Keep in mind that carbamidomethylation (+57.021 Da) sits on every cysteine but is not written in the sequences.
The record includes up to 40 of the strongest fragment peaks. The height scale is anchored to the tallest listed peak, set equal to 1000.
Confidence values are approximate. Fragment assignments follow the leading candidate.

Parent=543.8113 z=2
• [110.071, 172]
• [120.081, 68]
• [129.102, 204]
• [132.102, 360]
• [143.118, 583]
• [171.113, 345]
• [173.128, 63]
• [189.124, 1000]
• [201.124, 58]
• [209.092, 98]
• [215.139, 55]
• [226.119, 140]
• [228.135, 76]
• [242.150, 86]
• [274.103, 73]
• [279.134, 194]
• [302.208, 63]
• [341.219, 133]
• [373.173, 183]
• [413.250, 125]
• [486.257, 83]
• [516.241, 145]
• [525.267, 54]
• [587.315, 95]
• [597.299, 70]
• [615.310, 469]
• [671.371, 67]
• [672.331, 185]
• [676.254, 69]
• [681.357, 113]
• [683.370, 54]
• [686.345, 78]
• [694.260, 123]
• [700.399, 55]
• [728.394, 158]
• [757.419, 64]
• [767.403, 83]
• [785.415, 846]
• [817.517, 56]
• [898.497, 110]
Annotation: 132.102 y1 | 171.113 y2-H2O | 189.124 y2 | 226.119 b2-NH3 | 228.135 internal GIG | 274.103 internal SGE | 302.208 y3 | 341.219 y4-H2O | 373.173 internal SGEV | 516.241 b5 | 587.315 a6 | 597.299 b6-H2O | 615.310 b6 | 700.399 a7 | 728.394 b7 | 757.419 a8 | 767.403 b8-H2O | 785.415 b8 | 898.497 b9
Likeliest peptide: NKSGEVIGIGL
Reliability: 98%
Modifications: none
Formula: C47H83N13O16
Cleavages seen: 6 of 10
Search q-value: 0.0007
Protein match: DUF1248 domain-containing protein (CELE_F22B5.5, Q19709)
Taxon: Caenorhabditis elegans
Precursor neutral mass: 1085.608 Da
Order not fixed by the main ion series: N1-E5

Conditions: The sample originates from Caenorhabditis elegans. Recorded for this sample: strain: syp-4::ha(ie29); gfp::cosa-1(meIs8); genotype: HA-tagged SYP-4, GFP-tagged COSA-1; material: meiotic nuclei from germline; time: young adult (48 hours after L1); medium: peptone-enriched nematode growth medium with E. coli OP50; treatment: bait: anti-HA antibody (SYP-4::HA); extract: anti-HA immunoprecipitation, in-gel digestion. The protease used was chymotrypsin.